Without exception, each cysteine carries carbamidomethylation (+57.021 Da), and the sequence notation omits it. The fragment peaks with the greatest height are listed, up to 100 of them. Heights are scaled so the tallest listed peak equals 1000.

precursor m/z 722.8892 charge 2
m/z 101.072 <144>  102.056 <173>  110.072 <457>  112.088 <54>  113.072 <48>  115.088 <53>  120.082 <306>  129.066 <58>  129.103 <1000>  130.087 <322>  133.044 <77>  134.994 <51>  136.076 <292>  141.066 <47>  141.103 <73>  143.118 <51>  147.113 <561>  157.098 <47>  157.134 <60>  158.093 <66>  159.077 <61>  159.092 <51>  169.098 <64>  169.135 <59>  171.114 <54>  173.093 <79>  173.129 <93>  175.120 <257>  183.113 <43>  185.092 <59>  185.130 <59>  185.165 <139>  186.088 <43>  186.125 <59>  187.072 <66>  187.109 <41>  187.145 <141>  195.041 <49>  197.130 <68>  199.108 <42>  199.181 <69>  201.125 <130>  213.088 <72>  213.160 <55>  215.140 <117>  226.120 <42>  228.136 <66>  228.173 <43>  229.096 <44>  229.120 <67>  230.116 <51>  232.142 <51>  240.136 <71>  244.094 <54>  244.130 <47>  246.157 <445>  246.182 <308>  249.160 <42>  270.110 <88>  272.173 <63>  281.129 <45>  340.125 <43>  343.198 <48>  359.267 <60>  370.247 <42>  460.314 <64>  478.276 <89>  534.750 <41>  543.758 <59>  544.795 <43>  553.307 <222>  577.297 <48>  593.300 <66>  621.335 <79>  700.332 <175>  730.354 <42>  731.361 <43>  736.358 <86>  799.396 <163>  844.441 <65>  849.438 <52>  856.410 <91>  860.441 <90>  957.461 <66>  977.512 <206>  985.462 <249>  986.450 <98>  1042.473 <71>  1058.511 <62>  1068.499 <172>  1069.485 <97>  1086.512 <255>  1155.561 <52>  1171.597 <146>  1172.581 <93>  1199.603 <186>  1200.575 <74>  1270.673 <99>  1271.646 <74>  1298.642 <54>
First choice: AIT(+27.99)RDDVGETLVK
Confidence: 40%
Competing matches: (+27.99)-AITRDDVGETLVK (20%)
Assigned peaks, assuming the first: Imm-E = 102.056, Imm-R-NH3 = 112.088, y_1-H2O+ = 129.103, y_1-NH3+ = 130.087, y_1+ = 147.113, a_2+ = 157.134, b_2+ = 185.130, y_2-H2O+ = 228.173, y_2+ = 246.182, y_3+ = 359.267, y_4+ = 460.314, b_10-H2O++ = 534.750, b_10++ = 543.758, b_6+ = 700.332, b_7+ = 799.396, b_8+ = 856.410, a_9+ = 957.461, b_9+ = 985.462, a_10+ = 1058.511, b_10-H2O+ = 1068.499, b_10-NH3+ = 1069.485, b_10+ = 1086.512, a_11+ = 1171.597, b_11+ = 1199.603

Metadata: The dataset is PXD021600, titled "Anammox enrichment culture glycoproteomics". The study's record names Candidatus Kuenenia stuttgartensis and Candidatus Brocadia sapporoensis. The peptides result from digestion with trypsin. Peptides were fragmented with HCD and the spectra were recorded on Q Exactive.